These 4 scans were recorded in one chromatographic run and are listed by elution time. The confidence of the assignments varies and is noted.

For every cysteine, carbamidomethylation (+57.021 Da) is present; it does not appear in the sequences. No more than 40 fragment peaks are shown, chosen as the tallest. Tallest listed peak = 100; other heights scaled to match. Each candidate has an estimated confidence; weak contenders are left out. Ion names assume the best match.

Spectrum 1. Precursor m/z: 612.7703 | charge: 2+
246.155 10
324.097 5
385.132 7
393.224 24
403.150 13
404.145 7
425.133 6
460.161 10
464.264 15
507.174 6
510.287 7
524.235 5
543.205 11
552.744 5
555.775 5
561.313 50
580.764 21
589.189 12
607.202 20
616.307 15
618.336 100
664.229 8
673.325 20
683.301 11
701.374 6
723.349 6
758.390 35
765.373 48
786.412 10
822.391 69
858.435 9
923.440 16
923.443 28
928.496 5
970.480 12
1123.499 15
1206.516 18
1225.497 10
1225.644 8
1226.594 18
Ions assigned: {"y2": 246.155, "y3": 393.224, "y4": 464.264, "y5": 561.313, "y6": 618.336, "y7": 765.373, "y8": 822.391, "y9": 923.440, "b6": 607.202, "b7": 664.229, "y7-CH4SO": 701.374, "y8-CH4SO": 758.390, "b4-H2O": 385.132, "b6-CH4SO": 543.205, "b6-H2O": 589.189}
Possible peptides:
#1 DGETGM[+15.9949]GPAFAR [0.99]
Bond coverage: 8 of 11 | From protein: Carbamoyl phosphate synthase large chain (carB, Q9A4D6) | Position in protein: 941-952 | Protein's organism: Caulobacter vibrioides | Order taken from the database: D1-E3, A11-R12

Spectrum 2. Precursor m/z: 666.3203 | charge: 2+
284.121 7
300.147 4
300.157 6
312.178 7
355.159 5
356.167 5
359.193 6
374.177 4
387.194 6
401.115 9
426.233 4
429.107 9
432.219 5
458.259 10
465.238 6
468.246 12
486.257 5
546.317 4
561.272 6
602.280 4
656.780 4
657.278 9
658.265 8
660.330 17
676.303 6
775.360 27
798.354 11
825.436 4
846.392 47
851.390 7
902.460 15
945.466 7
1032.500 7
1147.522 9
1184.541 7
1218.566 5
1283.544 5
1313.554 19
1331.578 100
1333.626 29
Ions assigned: {"y4": 432.219, "y6": 660.330, "y7": 775.360, "y8": 846.392, "y9": 945.466, "y10": 1032.500, "y11": 1147.522, "y12": 1218.566, "b3": 300.157, "b4": 387.194, "b5": 486.257, "b5-H2O": 468.246, "a4": 359.193, "a5": 458.259}
Possible peptides:
#1 IADSVADDIEAGR [0.90]
Bond coverage: 8 of 12 | From protein: GntR-family transcriptional regulator (CCNA_02904, A0A0H3CAZ4) | Position in protein: 11-23 | Protein's organism: Caulobacter vibrioides | Order taken from the database: D8-I9, E10-R13

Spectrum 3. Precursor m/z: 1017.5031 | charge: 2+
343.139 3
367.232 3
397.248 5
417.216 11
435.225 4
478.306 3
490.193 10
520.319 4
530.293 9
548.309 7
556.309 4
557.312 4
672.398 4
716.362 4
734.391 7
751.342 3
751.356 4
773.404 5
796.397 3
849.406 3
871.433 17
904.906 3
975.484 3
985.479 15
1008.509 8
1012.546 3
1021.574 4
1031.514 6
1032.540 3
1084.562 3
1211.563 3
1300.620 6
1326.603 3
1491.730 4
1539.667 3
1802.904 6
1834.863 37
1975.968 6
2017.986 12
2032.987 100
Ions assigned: {"y6": 556.309, "y9": 871.433, "y10": 985.479, "y11": 1084.562, "y13": 1300.620, "b4": 435.225, "b5": 548.309, "b6": 734.391, "b7": 849.406, "b4-H2O": 417.216, "b5-H2O": 530.293, "b9-H2O": 1031.514, "precursor-H2O^2": 1008.509}
Possible peptides:
#1 IAYSIWDTVNPSMGPASPK [0.90]
Bond coverage: 8 of 18 | From protein: TonB-dependent outer membrane receptor (CCNA_01149, A0A0H3C8R7) | Position in protein: 388-406 | Protein's organism: Caulobacter vibrioides | Order taken from the database: I1-S4, P11-M13, G14-K19

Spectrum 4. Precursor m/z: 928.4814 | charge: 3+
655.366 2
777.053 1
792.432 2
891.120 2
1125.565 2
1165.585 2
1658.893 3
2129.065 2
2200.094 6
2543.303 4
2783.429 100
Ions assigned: {"y14": 1658.893, "y18": 2129.065, "y19": 2200.094, "b7": 655.366, "b8": 792.432, "b11": 1125.565, "precursor": 2783.429}
Possible peptides:
#1 IQTLGAAHGFEPSIRPEVMQFLADR [0.60]

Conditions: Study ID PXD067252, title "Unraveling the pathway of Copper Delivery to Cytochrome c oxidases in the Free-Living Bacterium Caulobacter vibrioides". The sample is from Caulobacter vibrioides NA1000. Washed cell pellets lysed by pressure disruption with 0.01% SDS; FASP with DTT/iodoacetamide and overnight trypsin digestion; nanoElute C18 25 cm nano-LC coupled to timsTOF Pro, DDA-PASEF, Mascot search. The peptides result from digestion with trypsin. The experiment used timsTOF Pro as its mass spectrometer.